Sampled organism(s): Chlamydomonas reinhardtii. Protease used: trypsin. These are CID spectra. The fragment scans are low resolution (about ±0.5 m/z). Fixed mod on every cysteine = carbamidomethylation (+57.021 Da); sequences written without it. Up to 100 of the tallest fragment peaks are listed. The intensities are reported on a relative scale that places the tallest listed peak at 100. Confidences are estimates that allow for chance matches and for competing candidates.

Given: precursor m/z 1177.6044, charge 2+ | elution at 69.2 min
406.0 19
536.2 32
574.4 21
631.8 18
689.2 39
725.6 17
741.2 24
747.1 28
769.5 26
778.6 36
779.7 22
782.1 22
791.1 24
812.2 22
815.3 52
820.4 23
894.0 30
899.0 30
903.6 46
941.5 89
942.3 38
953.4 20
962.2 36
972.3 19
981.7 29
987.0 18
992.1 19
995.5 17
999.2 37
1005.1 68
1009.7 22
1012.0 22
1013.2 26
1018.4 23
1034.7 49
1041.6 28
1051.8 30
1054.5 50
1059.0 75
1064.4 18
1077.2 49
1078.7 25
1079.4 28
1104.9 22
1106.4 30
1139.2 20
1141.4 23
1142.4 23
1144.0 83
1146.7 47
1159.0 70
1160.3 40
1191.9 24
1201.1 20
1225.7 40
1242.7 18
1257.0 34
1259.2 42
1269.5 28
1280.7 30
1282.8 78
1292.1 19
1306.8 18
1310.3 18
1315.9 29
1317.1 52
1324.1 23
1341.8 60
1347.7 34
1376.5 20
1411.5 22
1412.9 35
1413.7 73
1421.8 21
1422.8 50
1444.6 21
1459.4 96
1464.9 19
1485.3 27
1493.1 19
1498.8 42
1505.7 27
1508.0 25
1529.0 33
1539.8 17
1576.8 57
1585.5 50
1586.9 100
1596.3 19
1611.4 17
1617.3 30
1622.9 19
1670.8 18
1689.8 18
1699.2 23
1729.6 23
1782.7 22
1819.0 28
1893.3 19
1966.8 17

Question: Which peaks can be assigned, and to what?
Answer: 536.2 is y4 | 778.6 is y6 +LE | 941.5 is y7 +Y | 1054.5 is y8 +L | 1282.8 is y10 +DL | 1498.8 is y12 +SE | 769.5 is b8 | 1413.7 is b14 | 1576.8 is b15 +Y | 1689.8 is b16 +L | 1819.0 is b17 +E | 779.7 is y6 13C | 942.3 is y7 13C

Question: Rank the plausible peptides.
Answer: AVVGEEALSSEDLLYLEFLEK [very high]

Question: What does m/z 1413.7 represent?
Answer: The m/z 1413.7 peak is b14, meaning the first 14 residues (AVVGEEALSSEDLL), charge 1+.